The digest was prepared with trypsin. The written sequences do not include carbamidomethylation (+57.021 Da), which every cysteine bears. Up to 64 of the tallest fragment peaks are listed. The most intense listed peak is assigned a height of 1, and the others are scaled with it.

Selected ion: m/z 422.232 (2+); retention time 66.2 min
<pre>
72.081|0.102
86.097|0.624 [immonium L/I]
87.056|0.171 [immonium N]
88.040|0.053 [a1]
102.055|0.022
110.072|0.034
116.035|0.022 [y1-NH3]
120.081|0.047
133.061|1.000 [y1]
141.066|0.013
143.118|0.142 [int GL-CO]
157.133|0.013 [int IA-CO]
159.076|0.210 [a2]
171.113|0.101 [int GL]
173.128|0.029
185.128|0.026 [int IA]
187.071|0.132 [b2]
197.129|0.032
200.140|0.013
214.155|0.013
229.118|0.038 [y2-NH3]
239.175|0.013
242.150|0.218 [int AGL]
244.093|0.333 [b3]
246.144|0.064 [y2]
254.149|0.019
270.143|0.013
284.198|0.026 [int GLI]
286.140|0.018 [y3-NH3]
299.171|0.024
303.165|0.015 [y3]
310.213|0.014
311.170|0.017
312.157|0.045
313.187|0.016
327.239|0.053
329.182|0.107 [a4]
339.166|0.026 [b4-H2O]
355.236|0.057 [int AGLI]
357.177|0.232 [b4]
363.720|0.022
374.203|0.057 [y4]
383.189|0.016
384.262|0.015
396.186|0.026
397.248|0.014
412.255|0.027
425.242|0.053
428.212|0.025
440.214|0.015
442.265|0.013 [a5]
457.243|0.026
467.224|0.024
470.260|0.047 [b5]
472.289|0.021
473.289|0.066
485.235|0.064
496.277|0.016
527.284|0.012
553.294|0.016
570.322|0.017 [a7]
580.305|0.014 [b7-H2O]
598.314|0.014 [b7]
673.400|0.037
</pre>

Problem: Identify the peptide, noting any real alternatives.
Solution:
* DAGLIAGLN, probability 0.99

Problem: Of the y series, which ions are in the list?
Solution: y1, y2, y3 and y4.

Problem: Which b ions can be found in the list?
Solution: b2, b3, b4, b5 and b7.

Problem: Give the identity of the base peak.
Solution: m/z 133.061 is y1: the last residue (N), charge 1+.